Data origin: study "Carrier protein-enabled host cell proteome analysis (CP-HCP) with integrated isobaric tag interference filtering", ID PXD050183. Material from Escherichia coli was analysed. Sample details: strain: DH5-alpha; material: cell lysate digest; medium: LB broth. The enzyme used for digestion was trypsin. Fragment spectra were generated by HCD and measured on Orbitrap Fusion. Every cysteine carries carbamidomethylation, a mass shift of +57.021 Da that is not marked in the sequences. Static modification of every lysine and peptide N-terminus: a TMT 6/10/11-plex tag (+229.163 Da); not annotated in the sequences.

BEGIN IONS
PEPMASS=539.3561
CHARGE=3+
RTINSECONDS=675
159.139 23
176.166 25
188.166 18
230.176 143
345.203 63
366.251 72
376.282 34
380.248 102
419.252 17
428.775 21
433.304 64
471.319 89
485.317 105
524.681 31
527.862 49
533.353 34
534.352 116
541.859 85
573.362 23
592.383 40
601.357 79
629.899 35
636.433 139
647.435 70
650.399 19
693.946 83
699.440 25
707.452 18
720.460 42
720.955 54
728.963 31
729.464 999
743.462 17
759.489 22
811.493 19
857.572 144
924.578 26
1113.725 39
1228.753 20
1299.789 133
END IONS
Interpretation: DGKPLLTGK
Posterior probability: 99%
Mods: only the fixed ones
Formula: C65[13C]12H133N14[15N]3O19
Precursor mass error: +11.6 ppm
Cleavages seen: 7 of 8
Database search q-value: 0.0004
Protein match: Glutaredoxin 2 (grxB, P0AC61)
Termini: one end was not made by the enzyme
Stretches of unproven order: G2-K3
Fragment ions:
857.57,y6
636.43,y8 2+
534.35,y3
485.32,b5 2+
380.25,b3 2+
541.86,b6 2+
647.44,y4
433.30,y2
345.20,b1
592.38,b7 2+
533.35,parent-H2O 3+
376.28,y1
759.49,b3
428.78,b4 2+